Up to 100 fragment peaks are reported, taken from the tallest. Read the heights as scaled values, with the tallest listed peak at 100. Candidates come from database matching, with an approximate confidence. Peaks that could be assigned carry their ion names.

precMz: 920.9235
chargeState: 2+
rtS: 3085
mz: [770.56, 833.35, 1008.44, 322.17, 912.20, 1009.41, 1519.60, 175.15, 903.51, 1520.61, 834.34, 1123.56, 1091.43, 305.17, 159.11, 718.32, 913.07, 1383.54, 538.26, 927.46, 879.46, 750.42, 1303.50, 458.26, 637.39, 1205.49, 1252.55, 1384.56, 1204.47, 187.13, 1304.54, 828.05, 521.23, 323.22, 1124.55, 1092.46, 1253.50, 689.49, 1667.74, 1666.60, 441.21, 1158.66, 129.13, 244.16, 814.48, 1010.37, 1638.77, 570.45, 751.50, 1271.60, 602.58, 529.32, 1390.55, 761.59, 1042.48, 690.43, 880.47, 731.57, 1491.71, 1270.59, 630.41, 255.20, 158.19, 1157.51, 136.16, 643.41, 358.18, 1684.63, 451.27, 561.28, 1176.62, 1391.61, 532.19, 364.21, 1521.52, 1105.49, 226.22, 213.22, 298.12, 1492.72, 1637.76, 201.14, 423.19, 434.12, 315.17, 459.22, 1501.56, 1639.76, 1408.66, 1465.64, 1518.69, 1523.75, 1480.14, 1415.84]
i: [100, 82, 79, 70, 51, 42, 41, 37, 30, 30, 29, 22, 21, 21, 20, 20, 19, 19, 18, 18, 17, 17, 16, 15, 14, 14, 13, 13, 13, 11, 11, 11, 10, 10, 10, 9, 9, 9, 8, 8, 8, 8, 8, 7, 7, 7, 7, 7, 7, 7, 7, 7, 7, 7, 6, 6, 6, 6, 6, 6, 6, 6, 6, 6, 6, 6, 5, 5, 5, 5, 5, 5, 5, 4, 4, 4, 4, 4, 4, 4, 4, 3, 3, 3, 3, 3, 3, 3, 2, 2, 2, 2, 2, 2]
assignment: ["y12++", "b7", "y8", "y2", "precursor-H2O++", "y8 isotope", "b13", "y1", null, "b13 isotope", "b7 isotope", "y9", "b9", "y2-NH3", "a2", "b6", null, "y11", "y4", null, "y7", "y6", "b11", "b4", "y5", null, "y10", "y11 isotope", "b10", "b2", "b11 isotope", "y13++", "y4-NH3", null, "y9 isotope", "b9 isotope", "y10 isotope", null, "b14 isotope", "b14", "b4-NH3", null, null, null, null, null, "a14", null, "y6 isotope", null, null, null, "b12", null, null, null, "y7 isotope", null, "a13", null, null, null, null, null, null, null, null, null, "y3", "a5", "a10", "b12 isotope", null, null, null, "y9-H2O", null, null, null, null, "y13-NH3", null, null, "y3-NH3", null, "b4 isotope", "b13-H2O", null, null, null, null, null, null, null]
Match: SVDRMEDEELVSEFR (confidence 99%)
Modified residues: none
Calculated monoisotopic mass: 1839.8309 Da
Mass error: +0.8 ppm
Share of listed intensity explained: 77%
Bonds covered: 13 of 14
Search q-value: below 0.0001
Taxon: Xenopus laevis
Order not fixed by the main ion series: S1-V2

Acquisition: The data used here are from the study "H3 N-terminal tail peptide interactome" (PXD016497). Taxonomy: Xenopus laevis. Recorded for this sample: material: egg extract; extract: biotinylated H3.3 N-terminal tail peptide pull-down, streptavidin beads. Peptides were produced with trypsin as the protease. Acquired on Orbitrap Fusion with HCD. The fragment scans are low resolution (about ±0.5 m/z).